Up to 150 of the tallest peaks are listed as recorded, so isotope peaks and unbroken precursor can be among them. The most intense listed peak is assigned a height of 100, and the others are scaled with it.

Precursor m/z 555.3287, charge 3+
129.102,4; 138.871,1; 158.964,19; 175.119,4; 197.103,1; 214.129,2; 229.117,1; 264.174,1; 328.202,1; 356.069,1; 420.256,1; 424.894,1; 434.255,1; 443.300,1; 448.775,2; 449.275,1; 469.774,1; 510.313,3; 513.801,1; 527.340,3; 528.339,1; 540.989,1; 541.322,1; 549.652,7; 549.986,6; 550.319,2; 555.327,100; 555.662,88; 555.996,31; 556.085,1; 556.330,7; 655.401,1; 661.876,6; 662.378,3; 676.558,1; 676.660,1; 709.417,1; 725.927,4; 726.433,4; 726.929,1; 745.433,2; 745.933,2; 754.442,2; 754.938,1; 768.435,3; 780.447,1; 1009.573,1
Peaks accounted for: 175.119 y1, 197.103 b2-NH3, 214.129 b2, 229.117 VE internal, 264.174 y4++, 328.202 y5++, 434.255 b8++, 448.775 y8++, 449.275 y8++ iso1, 469.774 b9++, 510.313 y4-NH3, 527.340 y4, 528.339 y4 iso1, 549.652 prec-NH3+++, 549.986 prec-NH3+++ iso1, 550.319 prec-NH3+++ iso2, 555.327 prec+++, 555.662 prec+++ iso1, 555.996 prec+++ iso2, 556.330 prec+++ iso3, 655.401 y5, 661.876 y12++, 662.378 y12++ iso1, 709.417 y6-NH3, 725.927 y13++, 726.433 y13++ iso1, 726.929 y13++ iso2, 745.433 b14++, 745.933 b14++ iso1, 768.435 b7, 780.447 y7-NH3, 1009.573 b10
Plausible peptides:
1. GRKPTVEVAAQPVRR (very strong, 99%)
Mods: none
Formula: C71H126N26O20
Calculated monoisotopic mass: 1662.9642 Da
Explained intensity: 89%
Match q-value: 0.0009
Order not shown by the fragments: G1-R2, P4-E7, P12-R14

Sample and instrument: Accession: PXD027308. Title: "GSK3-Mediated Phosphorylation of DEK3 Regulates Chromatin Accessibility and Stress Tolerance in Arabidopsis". The sample was taken from Arabidopsis thaliana. Recorded for this sample: material: seedling nuclei; time: 10 days old; genotype: DEK3 T313D-GFP (phospho-mimic); treatment: GFP immunoprecipitation; extract: anti-GFP pull-down of cross-linked nuclear extract. The protein sample was treated with trypsin for digestion. Fragmentation by HCD; spectra measured on Q Exactive.